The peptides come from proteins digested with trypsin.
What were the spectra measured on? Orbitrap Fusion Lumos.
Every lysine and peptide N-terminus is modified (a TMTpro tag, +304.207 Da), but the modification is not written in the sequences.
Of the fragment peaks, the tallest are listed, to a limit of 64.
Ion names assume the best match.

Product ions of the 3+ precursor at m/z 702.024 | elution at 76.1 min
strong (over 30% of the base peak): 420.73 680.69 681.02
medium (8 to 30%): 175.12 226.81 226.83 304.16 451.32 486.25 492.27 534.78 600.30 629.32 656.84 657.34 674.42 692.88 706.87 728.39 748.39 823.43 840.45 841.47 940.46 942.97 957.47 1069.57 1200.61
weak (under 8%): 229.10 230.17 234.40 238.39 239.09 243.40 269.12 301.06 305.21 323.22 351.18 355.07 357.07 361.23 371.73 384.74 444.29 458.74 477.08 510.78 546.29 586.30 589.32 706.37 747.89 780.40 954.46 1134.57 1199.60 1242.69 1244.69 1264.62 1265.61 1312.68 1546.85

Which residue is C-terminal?
Residue: arginine (R).

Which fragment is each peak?
175.12 is y1, 304.16 is y2, 305.21 is tag ion, 420.73 is b4++, 486.25 is b5++, 534.78 is b6++, 546.29 is y4, 600.30 is b7++, 629.32 is y5-CH4SO, 656.84 is b8++, 657.34 is b8++ M+1, 680.69 is prec-CH4SO+++, 681.02 is prec-CH4SO+++ M+1, 706.37 is b9++, 728.39 is y6-CH4SO, 823.43 is b4-NH3, 840.45 is b4, 954.46 is b5-NH3, 1069.57 is y9-CH4SO, 1199.60 is b7, 1200.61 is y10-CH4SO, 1312.68 is b8

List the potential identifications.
{"RYTDMPMLVM[Oxidation]LEER": 0.99}